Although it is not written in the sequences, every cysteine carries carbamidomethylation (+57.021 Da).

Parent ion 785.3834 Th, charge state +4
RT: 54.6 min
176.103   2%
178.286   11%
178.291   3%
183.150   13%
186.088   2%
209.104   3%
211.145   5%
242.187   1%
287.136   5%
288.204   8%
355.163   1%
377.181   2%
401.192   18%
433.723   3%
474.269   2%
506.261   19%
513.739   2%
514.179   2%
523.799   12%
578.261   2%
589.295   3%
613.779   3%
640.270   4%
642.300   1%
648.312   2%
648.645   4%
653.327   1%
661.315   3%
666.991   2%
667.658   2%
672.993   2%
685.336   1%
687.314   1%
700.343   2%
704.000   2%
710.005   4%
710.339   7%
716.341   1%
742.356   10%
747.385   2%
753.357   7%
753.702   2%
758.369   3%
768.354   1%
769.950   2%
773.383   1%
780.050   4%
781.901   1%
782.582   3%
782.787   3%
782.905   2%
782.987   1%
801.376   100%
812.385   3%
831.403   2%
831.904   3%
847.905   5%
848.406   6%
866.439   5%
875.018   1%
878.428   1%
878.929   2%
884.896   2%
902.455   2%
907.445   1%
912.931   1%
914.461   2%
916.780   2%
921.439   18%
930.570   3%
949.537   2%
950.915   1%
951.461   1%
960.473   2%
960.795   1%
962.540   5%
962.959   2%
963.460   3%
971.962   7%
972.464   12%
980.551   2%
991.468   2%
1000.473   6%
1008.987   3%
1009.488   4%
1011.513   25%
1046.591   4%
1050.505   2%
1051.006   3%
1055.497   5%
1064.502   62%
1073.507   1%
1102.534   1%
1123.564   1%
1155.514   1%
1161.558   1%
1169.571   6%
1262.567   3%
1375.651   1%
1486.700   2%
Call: HATNSELLCEAFLHAFTGQPLPDDADLR - 99%
Molecular formula: C137H208N38O45S; Calculated monoisotopic mass: 3137.4876 Da; Share of listed intensity explained: 76%; Cleavages seen: 20 of 27; From protein: Met repressor (metJ, P0A8U8); Location: 51-78; Precursor neutral mass: 3137.504 Da; Residues the ladder does not order: H1-A2, T3-E6, P22-D23, A25-D26, L27-R28
Assignments: 288.20 [y2 +LR], 474.27 [y4 +AD], 589.30 [y5 +D], 801.38 [y7 +PD], 401.19 [y7^2], 914.46 [y8 +L], 1011.51 [y9 +P], 506.26 [y9^2], 209.10 [b2 +HA], 640.27 [b6], 753.36 [b7 +L], 377.18 [b7^2], 866.44 [b8 +L], 433.72 [b8^2], 513.74 [b9^2 +C], 1155.51 [b10 +E], 578.26 [b10^2], 613.78 [b11^2 +A], 687.31 [b12^2 +F], 1486.70 [b13 +L], 812.39 [b14^2 +H], 847.91 [b15^2 +A], 921.44 [b16^2 +F], 971.96 [b17^2 +T], 648.31 [b17^3], 1000.47 [b18^2 +G], 1064.50 [b19^2 +Q], 710.01 [b19^3], 742.36 [b20^3 +P], 1169.57 [b21^2 +L], 780.05 [b21^3], 912.93 [b16-NH3^2], 962.96 [b17-H2O^2], 991.47 [b18-H2O^2], 1055.50 [b19-H2O^2], 183.15 [internal-PL-CO], 186.09 [internal-GQ], 211.15 [internal-PL], 287.14 [internal-ATN], 514.18 [internal-PDDAD], 648.65 [b17^3+i], 710.34 [b19^3+i], 848.41 [b15^2+i], 963.46 [b17-H2O^2+i], 972.46 [b17^2+i]

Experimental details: The biological source of the sample is Escherichia coli. Sample details: fraction: peptide SEC fraction 6. The digestion used trypsin. Setup: Orbitrap Fusion Lumos, HCD.